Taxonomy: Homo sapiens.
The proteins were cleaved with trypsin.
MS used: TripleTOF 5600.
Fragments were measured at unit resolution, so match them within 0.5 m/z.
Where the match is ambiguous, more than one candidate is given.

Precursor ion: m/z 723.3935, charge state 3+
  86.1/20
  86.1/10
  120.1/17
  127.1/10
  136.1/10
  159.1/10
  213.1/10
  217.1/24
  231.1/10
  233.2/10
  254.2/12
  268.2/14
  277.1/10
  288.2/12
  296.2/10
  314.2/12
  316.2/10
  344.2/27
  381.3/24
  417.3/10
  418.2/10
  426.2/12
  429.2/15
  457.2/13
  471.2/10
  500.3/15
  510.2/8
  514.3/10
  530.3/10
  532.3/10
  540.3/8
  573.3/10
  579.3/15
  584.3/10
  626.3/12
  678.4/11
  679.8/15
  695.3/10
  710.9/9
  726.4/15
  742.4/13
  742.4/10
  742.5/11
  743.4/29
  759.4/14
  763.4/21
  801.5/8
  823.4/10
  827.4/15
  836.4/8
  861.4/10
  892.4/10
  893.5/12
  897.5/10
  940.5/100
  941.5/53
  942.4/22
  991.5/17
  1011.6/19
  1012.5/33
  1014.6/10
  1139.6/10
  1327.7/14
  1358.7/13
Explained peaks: 86.1 immonium L/I, 213.1 b2-H2O, 231.1 b2, 288.2 y2, 316.2 a3, 344.2 b3, 417.3 y3, 429.2 a4, 457.2 b4, 500.3 a5, 510.2 b5-H2O, 514.3 y4-H2O, 532.3 y4, 742.4 y6, 823.4 b8-H2O, 940.5 y8, 941.5 y8 isotope, 1011.6 y9
Leading candidate: DDLIASILSEVAPTPLDELR with an M+1 precursor (90%); TWHKIFQESTVLHLC(cam)LR (5%)
PTMs: none; Theoretical neutral mass: 2166.1420 Da; Neutral mass: 2167.159 Da (M+1 peak); Residues the ladder does not order: A5-V11, P13-T14, P15-L16, L19-R20